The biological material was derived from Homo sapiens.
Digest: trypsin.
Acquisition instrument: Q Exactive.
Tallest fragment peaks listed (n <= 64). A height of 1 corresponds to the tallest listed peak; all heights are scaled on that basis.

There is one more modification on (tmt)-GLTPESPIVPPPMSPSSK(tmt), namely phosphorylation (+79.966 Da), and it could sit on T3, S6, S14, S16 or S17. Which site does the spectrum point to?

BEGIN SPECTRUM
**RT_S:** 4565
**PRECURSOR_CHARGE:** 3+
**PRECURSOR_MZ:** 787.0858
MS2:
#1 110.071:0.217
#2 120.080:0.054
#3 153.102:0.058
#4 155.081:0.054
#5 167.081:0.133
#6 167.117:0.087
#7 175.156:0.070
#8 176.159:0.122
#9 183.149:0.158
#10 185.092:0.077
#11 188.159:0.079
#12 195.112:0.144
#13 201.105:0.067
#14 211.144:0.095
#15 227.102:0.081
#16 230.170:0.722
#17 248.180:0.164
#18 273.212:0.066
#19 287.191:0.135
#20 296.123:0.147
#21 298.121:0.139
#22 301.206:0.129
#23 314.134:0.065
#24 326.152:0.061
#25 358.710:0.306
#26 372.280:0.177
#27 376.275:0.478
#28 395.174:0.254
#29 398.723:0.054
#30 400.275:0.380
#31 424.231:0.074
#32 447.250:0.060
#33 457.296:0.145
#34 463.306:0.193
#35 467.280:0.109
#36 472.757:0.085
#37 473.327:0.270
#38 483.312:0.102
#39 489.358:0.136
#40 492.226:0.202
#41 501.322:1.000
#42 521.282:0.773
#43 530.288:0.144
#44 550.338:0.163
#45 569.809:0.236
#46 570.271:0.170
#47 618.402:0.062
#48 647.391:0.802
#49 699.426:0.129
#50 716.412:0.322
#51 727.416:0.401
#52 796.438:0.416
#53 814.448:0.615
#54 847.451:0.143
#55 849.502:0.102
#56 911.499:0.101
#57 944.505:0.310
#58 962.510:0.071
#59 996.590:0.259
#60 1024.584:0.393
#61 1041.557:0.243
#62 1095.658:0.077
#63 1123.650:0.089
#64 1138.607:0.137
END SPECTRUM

Evidence: y3 at 550.338 and y4 at 647.391. Fits S14. Does not fit S16. The evidence from y2 at 463.306, y3 at 550.338 and y4 at 647.391 fits S14 and not S17. The assignment to S14 agrees with y8^2 at 570.271, b6 at 814.448 and b8 at 1024.584, while the assignment to S6 does not. The site of modification is S14; the peptide is (tmt)-GLTPESPIVPPPMS(ph)PSSK(tmt).

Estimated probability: 99%
Explained peaks:
  167.081 int(SP-18)
  167.117 int(PP-28)
  183.149 int(PI-28)
  185.092 int(SP)
  195.112 int(PP)
  211.144 int(PI)
  227.102 int(PE)
  230.170 cleaved tag
  287.191 b1
  296.123 int(PES-18)
  314.134 int(PES)
  326.152 int(PPM)
  358.710 y5-98^2
  372.280 a2
  376.275 y1
  400.275 b2
  424.231 y6-98^2
  463.306 y2
  472.757 y7-98^2
  473.327 a3
  483.312 b3-18
  501.322 b3
  521.282 y8-98^2
  550.338 y3
  569.809 y9-98^2
  570.271 y8^2
  647.391 y4
  699.426 a5
  716.412 y5-98
  727.416 b5
  796.438 b6-18
  814.448 b6
  847.451 y6-98
  911.499 b7
  944.505 y7-98
  996.590 a8
  1024.584 b8
  1041.557 y8-98
  1095.658 a9
  1123.650 b9
  1138.607 y9-98